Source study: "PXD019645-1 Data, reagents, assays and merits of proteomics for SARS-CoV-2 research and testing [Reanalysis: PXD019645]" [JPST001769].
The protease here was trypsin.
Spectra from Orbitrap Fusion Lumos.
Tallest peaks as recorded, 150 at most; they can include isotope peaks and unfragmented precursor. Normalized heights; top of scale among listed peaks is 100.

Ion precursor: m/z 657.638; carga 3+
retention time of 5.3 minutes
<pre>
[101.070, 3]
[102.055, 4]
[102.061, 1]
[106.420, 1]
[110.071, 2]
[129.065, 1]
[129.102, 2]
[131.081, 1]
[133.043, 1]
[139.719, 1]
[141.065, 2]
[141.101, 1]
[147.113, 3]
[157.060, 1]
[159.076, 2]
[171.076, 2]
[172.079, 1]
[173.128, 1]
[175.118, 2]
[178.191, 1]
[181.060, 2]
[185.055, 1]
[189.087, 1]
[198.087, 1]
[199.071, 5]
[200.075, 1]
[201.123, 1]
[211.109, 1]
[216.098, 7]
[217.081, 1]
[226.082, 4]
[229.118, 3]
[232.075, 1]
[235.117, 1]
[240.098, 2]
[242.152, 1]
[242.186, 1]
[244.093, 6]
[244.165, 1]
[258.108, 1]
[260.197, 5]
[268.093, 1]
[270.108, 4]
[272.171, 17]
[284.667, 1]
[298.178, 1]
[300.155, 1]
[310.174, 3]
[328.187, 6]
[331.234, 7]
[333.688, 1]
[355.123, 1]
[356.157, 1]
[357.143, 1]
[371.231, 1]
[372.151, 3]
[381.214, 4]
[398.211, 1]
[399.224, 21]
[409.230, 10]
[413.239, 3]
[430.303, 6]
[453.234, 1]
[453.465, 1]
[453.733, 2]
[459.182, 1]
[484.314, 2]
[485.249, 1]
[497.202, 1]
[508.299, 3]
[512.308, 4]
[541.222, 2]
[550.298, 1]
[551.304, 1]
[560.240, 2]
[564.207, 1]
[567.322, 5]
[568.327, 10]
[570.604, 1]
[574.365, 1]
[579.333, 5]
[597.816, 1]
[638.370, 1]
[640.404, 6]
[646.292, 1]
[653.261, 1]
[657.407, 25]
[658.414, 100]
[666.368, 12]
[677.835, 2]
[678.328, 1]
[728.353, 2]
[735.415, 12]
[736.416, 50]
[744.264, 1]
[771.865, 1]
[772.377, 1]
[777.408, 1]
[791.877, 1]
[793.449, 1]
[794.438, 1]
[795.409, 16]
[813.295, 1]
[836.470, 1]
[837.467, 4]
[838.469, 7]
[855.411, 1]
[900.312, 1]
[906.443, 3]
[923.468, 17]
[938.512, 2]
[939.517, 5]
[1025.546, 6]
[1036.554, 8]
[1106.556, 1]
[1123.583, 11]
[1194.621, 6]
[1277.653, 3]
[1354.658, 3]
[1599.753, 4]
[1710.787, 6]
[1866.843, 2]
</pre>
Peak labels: 175.118 = y1 +R, 272.171 = y2 +P, 409.230 = y3 +H, 508.299 = y4 +V, 579.333 = y5 +A, 666.368 = y6 +S, 333.688 = y6^2, 795.409 = y7 +E, 398.211 = y7^2, 923.468 = y8 +Q, 1036.554 = y9 +L, 1123.583 = y10 +S, 1194.621 = y11 +A, 597.816 = y11^2, 1354.658 = y12 +C[Carbamidomethyl], 677.835 = y12^2, 728.353 = y13^2 +T, 771.865 = y14^2 +S, 1599.753 = y15 +G, 244.093 = b2 +NE, 372.151 = b3 +Q, 906.443 = y8-17, 453.234 = y8-18^2, 1106.556 = y10-17, 1710.787 = y16-17, 855.411 = y16-18^2, 226.082 = b2-18, 355.123 = b3-17, 216.098 = a2, 101.070 = imm Q, 102.055 = imm E, 110.071 = imm H, 133.043 = imm C(cam)
Proposed sequence: NEQGSTC[Carbamidomethyl]ASLQESAVHPR
Estimated probability: 99%
PTMs: carbamidomethylation on C7
Molecular formula: C78H127N27O31S
Backbone bonds with an ion: 16 of 17
Measured neutral mass: 1969.892 Da